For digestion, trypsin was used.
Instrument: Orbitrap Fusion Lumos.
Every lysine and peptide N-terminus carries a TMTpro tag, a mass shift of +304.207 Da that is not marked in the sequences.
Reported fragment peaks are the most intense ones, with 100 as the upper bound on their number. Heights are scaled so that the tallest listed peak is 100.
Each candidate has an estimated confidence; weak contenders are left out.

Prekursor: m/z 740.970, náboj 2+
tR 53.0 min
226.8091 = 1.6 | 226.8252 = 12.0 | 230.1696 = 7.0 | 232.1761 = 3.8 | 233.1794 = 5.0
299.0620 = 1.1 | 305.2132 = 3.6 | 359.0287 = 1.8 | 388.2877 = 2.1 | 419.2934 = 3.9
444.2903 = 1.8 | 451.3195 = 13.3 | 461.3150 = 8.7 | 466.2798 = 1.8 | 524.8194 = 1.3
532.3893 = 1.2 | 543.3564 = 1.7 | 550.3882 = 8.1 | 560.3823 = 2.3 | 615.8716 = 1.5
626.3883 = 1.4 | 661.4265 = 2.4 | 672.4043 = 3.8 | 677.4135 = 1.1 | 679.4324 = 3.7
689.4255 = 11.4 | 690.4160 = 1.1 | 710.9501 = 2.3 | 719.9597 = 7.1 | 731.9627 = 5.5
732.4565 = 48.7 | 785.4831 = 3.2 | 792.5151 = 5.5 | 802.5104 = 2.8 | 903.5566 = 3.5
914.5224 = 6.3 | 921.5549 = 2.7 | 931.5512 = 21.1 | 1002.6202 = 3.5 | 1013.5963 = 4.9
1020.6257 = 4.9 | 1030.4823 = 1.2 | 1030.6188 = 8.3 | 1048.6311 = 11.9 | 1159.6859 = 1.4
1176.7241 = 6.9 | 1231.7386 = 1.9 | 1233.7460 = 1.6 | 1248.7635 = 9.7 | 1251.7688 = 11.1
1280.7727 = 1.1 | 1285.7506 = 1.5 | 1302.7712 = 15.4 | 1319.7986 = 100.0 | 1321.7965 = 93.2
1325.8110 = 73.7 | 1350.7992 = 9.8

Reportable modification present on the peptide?
Negative.

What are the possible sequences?
RVEIEVK
Conf.: very strong, 99%

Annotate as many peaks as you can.
precursor-NH3²⁺ = 732.4565 | b5 = 931.5512 | y1 = 451.3195 | b3 = 689.4255 | b1 = 461.3150 | b6 = 1030.6188 | y2 = 550.3882 | b5-NH3 = 914.5224 | y4 = 792.5151 | precursor-H2O²⁺ = 731.9627 | b6-NH3 = 1013.5963 | y6 = 1020.6257 | b3-NH3 = 672.4043 | y3 = 679.4324 | whole tag = 305.2132 | y6-H2O = 1002.6202 | a5 = 903.5566 | b4-NH3 = 785.4831 | b4 = 802.5104 | y5 = 921.5549 | a3 = 661.4265 | b2 = 560.3823 | b5²⁺ = 466.2798 | b2-NH3 = 543.3564 | a2 = 532.3893

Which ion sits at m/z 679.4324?
Ion: y3. m/z: 679.4324. Corresponds to the last 3 residues (EVK), charge 1+.

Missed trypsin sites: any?
Yes, 1: after R1.

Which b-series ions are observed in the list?
b1, b2, b3, b4, b5 and b6.